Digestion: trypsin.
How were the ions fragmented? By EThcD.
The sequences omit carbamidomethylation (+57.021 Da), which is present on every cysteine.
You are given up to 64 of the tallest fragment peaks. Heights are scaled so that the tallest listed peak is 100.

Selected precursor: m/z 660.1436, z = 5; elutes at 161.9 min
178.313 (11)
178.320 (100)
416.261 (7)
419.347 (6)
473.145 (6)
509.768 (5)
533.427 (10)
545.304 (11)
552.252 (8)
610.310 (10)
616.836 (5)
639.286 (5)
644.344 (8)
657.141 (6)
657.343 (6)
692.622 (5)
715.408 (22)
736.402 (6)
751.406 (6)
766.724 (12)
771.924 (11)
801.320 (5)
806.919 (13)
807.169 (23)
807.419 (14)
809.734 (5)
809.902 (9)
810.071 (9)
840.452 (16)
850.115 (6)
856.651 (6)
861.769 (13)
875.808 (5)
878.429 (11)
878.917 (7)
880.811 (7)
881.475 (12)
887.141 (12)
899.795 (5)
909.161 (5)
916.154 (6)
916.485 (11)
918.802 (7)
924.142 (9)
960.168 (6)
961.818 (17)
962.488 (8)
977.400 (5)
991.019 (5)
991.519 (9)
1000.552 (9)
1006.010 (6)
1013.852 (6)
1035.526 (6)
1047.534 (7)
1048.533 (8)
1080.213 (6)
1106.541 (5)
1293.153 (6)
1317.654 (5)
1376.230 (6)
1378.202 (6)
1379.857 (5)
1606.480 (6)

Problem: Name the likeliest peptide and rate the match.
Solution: RIEEGIREVMGAIAHFPGTVDHILSEYTR - 99%

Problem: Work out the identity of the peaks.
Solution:
* 715.408 = c6
* 840.452 = c15++
* 861.769 = z23+++
* 766.724 = z21+++
* 881.475 = y7
* 887.141 = c24+++
* 916.485 = c25+++ M+1
* 878.429 = z15++
* 771.924 = c14++
* 545.304 = c4
* 809.902 = z14++
* 810.071 = z22+++ M+1
* 1000.552 = c8
* 991.519 = c18++ M+1
* 644.344 = c11++
* 552.252 = z4
* 416.261 = c3
* 1047.534 = y28+++
* 916.154 = c25+++
* 1006.010 = z18++
* 736.402 = c13++
* 639.286 = z5
* 991.019 = c18++
* 1317.654 = z11
* 509.768 = y8++
* 809.734 = z22+++

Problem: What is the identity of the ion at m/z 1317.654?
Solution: Ion: z11. m/z: 1317.654. Corresponds to the last 11 residues (TVDHILSEYTR), charge 1+.

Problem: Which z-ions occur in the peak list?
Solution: z4, z5, z11, z14, z15, z18, z21, z22 and z23.